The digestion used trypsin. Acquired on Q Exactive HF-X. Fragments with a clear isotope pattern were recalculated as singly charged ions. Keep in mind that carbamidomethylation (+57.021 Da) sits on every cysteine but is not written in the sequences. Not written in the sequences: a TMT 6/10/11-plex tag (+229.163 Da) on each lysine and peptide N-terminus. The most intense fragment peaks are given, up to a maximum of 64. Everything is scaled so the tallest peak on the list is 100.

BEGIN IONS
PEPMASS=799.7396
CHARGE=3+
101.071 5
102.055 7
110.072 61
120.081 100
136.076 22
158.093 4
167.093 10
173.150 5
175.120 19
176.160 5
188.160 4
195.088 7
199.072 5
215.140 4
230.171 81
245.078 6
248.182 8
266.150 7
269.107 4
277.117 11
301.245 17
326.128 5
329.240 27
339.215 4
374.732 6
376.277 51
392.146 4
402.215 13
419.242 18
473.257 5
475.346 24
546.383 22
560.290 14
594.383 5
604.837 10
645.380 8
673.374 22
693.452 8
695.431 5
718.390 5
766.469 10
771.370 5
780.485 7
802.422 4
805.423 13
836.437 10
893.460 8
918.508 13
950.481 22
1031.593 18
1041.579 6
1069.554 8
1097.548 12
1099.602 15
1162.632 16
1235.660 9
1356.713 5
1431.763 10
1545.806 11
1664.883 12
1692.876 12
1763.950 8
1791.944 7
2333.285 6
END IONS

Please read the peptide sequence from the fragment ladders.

With m/z 799.7396 and charge 3+, the precursor has a neutral mass of 2396.197 Da.

Reading from the C-terminal end, the y series starts at water plus a proton (19.018):
y1 376.277: +357.259 = K(+229.16)
y2 475.346: +99.069 = V
y3 546.383: +71.037 = A
y4 693.452: +147.069 = F
y5 780.485: +87.033 = S
Mass difference, last y ion to MH+: 1616.72 = unidentified residues

Stepping through the b ions from the N-terminus, beginning from a proton (1.007):
b(n) 473.257: +472.250 = a gap that fits D + Q, or E + N, or G + W, after taking off the terminal +229.16 (order open)
b(n) 560.290: +87.033 = S
b(n) 673.374: +113.084 = L/I
b(n) 836.437: +163.063 = Y
b(n) 893.460: +57.023 = G
b(n) 950.481: +57.021 = G
b(n) 1097.548: +147.067 = F

b 1097.548 plus y 780.485 differs from the neutral mass plus two protons by 520.18 = unidentified residues

Sequence with mass gaps: <gap 472.250>SLYGGF<gap 520.18>SFAVK. Read L as L or I.

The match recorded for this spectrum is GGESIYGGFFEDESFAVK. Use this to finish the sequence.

Gap 472.250 -> [TMT6plex]-GGE (472.248)
Gap 520.18 -> FEDE (520.181)
Calculated mass 2396.194 Da; observed 2396.197 Da.

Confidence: secure
Ions assigned: y_1+ (376.277), y_2+ (475.346), y_3+ (546.383), y_4+ (693.452), y_5+ (780.485), b_3+ (473.257), b_4+ (560.290), b_5+ (673.374), b_6+ (836.437), b_7+ (893.460), b_8+ (950.481), b_9+ (1097.548), a_5+ (645.380), a_9+ (1069.554), int FED (392.146), immonium E (102.055), immonium F (120.081), immonium Y (136.076), whole tag (230.171)